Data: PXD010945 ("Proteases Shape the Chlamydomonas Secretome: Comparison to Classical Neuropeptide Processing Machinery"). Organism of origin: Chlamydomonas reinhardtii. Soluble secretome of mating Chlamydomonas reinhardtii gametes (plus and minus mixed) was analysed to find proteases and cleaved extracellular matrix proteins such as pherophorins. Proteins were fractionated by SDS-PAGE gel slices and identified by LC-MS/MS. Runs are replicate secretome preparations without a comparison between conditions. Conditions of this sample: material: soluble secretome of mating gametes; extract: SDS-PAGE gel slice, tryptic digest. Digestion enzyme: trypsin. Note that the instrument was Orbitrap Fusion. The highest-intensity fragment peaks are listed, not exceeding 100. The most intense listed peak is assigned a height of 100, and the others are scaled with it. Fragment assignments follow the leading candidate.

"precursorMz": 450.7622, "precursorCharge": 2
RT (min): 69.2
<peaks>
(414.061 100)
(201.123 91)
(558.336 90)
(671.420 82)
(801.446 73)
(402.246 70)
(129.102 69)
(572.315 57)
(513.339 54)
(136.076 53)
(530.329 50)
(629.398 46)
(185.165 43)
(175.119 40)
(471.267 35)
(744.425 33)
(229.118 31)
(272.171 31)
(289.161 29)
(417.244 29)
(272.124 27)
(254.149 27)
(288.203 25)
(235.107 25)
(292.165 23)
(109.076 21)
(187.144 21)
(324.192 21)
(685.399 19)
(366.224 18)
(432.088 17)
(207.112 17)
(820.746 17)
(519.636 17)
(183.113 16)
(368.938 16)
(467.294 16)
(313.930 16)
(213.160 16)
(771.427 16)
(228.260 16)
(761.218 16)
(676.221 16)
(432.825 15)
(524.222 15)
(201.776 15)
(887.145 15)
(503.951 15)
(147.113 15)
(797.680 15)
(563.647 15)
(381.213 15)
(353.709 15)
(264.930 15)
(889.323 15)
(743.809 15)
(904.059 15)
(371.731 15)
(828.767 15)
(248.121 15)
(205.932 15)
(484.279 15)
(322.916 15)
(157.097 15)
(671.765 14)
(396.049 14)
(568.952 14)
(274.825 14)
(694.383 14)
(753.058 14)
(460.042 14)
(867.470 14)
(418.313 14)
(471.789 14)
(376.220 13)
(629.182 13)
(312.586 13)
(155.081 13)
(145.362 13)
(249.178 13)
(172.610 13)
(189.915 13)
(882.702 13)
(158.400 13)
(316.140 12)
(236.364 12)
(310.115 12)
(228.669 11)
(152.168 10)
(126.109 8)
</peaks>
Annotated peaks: 801.45 y7, 129.10 a2, 530.33 y4, 629.40 y5, 175.12 y1, 744.43 y6, 417.24 y3, 272.12 b3, 288.20 y2, 484.28 b5, 157.10 b2
Sequence: VGDVLELR, near certain
Mods: none | Precursor error: +2.5 ppm | Explained intensity: 19% | Bond coverage: 7 of 7 | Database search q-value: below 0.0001 | Source protein: Copper-containing nitrite reductase (CHLRE_08g360550v5, A0A2K3DGH0) | Position in protein: 310-317 | Protein's organism: Chlamydomonas reinhardtii | Measured neutral mass: 899.510 Da | Stretches of unproven order: none